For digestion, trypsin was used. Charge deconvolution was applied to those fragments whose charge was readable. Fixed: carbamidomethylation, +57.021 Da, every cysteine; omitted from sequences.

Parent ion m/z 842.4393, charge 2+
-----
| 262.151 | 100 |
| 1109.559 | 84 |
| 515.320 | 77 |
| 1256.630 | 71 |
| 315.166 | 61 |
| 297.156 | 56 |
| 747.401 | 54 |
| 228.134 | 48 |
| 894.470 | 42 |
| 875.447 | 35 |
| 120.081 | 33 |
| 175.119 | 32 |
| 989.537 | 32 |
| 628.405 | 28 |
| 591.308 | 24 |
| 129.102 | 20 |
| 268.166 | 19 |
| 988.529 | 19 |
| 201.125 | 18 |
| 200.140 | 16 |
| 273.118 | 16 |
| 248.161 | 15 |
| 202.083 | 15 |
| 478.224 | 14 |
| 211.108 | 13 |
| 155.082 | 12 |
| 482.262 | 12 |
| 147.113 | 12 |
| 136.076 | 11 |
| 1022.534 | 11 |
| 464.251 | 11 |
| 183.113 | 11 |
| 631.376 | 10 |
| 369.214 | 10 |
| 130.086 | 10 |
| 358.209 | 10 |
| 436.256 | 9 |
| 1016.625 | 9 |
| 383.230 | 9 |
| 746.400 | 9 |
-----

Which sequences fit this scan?
LNSLFSQFGVITN(deam)SR
Assignment confidence: 99%
Lower-ranked matches: none

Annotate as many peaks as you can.
175.119	y1
262.151	y2
478.224	y4
591.308	y5
747.401	y7
894.470	y8
1022.534	y9
1109.559	y10
1256.630	y11
228.134	b2
315.166	b3
211.108	b2-NH3
297.156	b3-H2O
200.140	a2
183.113	int(SL-H2O)
201.125	int(SL)
202.083	int(NS)
120.081	immonium F

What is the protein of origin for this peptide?
ELAV-like protein 1 (LOC118267437, A0A9R0EJ76, Spodoptera frugiperda), residues 121 to 135 (other genes whose proteins hold it: 1).